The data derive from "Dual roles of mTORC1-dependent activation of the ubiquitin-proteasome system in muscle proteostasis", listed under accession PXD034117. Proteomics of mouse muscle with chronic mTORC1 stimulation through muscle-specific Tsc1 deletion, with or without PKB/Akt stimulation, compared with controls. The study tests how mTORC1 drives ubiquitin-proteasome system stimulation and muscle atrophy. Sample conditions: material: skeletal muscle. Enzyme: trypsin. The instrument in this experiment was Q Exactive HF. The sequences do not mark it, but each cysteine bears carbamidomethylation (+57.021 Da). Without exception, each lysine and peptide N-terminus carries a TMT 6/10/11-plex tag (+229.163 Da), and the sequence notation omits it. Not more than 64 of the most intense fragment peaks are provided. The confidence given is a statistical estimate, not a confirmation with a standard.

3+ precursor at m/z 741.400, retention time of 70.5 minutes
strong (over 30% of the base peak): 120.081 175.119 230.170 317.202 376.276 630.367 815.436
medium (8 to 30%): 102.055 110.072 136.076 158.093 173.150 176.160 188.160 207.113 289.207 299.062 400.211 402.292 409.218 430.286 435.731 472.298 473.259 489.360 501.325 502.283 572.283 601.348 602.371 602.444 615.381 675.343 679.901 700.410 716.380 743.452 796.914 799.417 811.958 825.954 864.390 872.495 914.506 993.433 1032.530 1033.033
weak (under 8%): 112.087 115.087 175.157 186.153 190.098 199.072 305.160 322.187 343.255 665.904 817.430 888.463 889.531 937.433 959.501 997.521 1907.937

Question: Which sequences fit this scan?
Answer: SLAEIEKEYEYSFR, 99%

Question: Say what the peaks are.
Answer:
175.119  y1
322.187  y2
409.218  y3
572.283  y4
864.390  y6
993.433  y7
796.914  y10^2
317.202  b1
430.286  b2
501.325  b3
630.367  b4
743.452  b5
872.495  b6
615.381  b7^2
679.901  b8^2
825.954  b10^2
158.093  y1-NH3
305.160  y2-NH3
289.207  a1
402.292  a2
602.371  a4
102.055  immonium E
112.087  immonium R-NH3
120.081  immonium F
136.076  immonium Y
230.170  whole tag
Another precursor seems to contribute: GTGGVDTAAVGAVFDISNADR/3 at m/z 741.38, with b4 502.283, b5 601.348, y6 675.343, b6 716.380, b7 817.430, b8 888.463, y8 937.433, b9 959.501